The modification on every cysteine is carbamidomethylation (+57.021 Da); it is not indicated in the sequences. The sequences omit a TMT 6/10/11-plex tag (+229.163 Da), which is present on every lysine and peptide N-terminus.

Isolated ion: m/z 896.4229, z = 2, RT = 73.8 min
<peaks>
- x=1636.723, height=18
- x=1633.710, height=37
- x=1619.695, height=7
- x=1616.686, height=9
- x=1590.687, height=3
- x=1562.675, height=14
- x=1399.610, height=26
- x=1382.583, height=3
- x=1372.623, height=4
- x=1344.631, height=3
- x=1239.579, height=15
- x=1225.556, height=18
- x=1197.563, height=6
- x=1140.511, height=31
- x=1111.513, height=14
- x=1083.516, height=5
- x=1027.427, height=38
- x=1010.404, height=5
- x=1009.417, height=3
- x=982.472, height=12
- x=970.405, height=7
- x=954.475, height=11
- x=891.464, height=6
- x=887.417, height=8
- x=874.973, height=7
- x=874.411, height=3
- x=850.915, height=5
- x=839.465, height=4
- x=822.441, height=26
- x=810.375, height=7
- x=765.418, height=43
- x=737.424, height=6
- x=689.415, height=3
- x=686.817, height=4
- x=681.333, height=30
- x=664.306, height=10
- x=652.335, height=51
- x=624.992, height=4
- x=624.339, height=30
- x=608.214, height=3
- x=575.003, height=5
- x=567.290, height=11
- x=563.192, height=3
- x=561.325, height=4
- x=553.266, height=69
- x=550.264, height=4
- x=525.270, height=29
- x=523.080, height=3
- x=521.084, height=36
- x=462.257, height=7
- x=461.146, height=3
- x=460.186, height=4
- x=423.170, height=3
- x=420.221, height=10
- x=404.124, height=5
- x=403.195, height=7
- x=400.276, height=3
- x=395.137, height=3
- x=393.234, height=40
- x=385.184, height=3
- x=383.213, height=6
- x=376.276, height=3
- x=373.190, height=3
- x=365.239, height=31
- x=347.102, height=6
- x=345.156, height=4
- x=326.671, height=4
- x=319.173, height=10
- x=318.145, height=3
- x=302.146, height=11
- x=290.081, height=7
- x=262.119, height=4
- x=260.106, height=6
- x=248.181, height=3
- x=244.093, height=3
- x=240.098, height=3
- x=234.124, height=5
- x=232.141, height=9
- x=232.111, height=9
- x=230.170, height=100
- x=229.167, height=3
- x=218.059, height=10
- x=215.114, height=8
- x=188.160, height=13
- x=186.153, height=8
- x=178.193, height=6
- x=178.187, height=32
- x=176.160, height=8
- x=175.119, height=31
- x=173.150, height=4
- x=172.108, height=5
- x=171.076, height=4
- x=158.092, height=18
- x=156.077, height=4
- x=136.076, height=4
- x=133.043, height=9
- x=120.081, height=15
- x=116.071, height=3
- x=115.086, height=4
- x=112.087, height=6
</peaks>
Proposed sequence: YCVLGCENFTSGR
Confidence: 99%
Close rivals: n/a
PTMs: only the fixed ones; Chemical formula: C73[13C]4H119N20[15N]O24S2; Monoisotopic mass: 1790.8283 Da; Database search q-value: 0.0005; Neutral mass: 1790.831 Da
Ions assigned:
- 230.17: cleaved tag
- 553.27: b2
- 652.34: b3
- 765.42: b4
- 393.23: b1
- 1027.43: y9
- 175.12: y1
- 365.24: a1
- 1140.51: y10
- 624.34: a3
- 681.33: y6
- 525.27: a2
- 822.44: b5
- 1399.61: y12
- 1225.56: b8
- 158.09: y1-NH3
- 1239.58: y11
- 120.08: immonium F
- 1111.51: b7
- 982.47: b6
- 954.48: a6
- 567.29: y5
- 302.15: y3-NH3
- 420.22: y4
- 218.06: int(GC)
- 319.17: y3
- 664.31: y6-NH3
- 133.04: immonium C(cam)
- 232.11: int(CV-CO)
- 232.14: y2
- 887.42: parent-H2O^2+
- 215.11: y2-NH3
- 290.08: int(CE)
- 810.38: y7
- 970.41: y8
- 403.20: y4-NH3
- 737.42: a4
- 260.11: int(CV)
- 112.09: immonium R-NH3
- 1197.56: a8
- 347.10: int(GCE)
- 404.12: int(CEN)
- 1083.52: a7
- 1010.40: y9-NH3
- 234.12: int(NF-CO)
- 1372.62: b9
- 136.08: immonium Y
- 262.12: int(NF)
- 460.19: int(LGCE)
- 550.26: y5-NH3
- 461.15: int(GCEN)
- 373.19: int(CVL)
- 1344.63: a9
- 1009.42: y9-H2O
- 1382.58: y12-NH3
- 244.09: int(EN)

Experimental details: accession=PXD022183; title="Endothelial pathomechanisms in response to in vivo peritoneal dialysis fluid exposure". Taxonomy: Homo sapiens. Digestion of the proteins employed trypsin. Acquisition details: instrument Q Exactive, fragmentation HCD.